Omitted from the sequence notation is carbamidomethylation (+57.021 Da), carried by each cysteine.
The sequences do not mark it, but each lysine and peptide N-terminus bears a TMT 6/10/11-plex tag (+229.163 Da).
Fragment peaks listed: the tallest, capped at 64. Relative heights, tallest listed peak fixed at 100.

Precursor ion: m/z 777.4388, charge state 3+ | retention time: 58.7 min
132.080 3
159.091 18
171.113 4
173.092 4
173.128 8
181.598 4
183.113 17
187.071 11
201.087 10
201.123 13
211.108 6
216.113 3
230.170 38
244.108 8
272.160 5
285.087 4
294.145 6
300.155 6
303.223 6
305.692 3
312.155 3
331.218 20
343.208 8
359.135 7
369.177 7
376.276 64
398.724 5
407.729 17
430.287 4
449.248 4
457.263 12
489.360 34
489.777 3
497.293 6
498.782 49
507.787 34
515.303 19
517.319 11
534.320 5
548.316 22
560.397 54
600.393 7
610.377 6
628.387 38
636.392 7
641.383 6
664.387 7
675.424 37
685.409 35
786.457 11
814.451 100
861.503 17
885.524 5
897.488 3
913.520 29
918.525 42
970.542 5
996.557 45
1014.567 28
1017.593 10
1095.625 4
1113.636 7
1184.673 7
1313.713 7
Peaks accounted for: y1 at 376.276; y2 at 489.360; y3 at 560.397; y4 at 675.424; y5 at 861.503; y6 at 918.525; y7 at 1017.593; b1 at 331.218; b3 at 515.303; b4 at 628.387; b5 at 685.409; b6 at 814.451; b7 at 913.520; b8 at 1014.567; b9 at 1113.636; b10 at 1184.673; b11 at 1313.713; b3-18 at 497.293; b4-18 at 610.377; b8-18 at 996.557; b9-18 at 1095.625; a1 at 303.223; a4 at 600.393; a6 at 786.457; a7 at 885.524; int LG at 171.113; int AE-28 at 173.092; int SL-28 at 173.128; int SL-18 at 183.113; int GE at 187.071; int AE at 201.087; int SL at 201.123; int GW-28 at 216.113; int GW at 244.108; int TVA at 272.160; int LGE at 300.155; int GWD at 359.135; Imm-W at 159.091; cleaved tag at 230.170
Best match: TPSLGEVTVAEVGWDALK
Confidence in the match: 0.99
Other candidates: none found
Mods: only the fixed ones
Elemental formula: C100[13C]8H174N22[15N]2O32
Calculated mass: 2329.2935 Da
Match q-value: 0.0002
Measured neutral mass: 2329.295 Da
Order not shown by the fragments: P2-S3

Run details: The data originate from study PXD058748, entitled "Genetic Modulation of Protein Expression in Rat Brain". The material is from Rattus norvegicus. Experimental condition: material: whole brain. Proteins were cut into peptides with trypsin. The instrument was Orbitrap Fusion, and the fragmentation method was HCD.